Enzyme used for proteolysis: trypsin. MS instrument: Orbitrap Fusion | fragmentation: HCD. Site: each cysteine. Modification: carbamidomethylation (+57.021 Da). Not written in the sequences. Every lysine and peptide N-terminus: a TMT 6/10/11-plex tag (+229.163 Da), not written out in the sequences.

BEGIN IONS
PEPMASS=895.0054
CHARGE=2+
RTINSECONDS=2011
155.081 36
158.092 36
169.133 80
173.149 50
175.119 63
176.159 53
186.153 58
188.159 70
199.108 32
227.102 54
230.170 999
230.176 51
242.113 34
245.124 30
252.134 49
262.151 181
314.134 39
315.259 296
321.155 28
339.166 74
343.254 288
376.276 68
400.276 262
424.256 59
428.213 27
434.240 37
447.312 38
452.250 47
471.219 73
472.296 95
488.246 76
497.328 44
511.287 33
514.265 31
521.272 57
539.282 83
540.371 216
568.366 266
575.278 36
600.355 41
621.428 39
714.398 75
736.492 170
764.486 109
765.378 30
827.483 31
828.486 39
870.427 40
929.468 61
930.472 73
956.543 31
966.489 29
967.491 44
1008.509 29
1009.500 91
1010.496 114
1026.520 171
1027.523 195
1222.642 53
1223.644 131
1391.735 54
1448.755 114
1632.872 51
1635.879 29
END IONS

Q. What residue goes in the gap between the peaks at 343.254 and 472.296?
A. The distance between the peaks is 129.042, which fits the residue mass of glutamate (E), 129.043.

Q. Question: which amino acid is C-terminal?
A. K, that is, lysine.

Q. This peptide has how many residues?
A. It contains 11 residues.

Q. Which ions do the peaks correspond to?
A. 376.276 is y1+, 447.312 is y2+, 343.254 is b1+, 472.296 is b2+, 600.355 is b3+, 714.398 is b4+, 827.483 is b5+, 315.259 is a1+, 230.170 is tag ion

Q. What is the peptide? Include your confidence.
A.
- LEQNLQQMQAK, probability 99%
Likely also present: LGPAPVPPGSLSPESR/2 at m/z 895.50, with 175.119 is y1+, 262.151 is y2+, 400.276 is b2+, 488.246 is y4+, 497.328 is b3+, 568.366 is b4+, 575.278 is y5+, 764.486 is b6+, 929.468 is y9+, 1026.520 is y10+, 1222.642 is y12+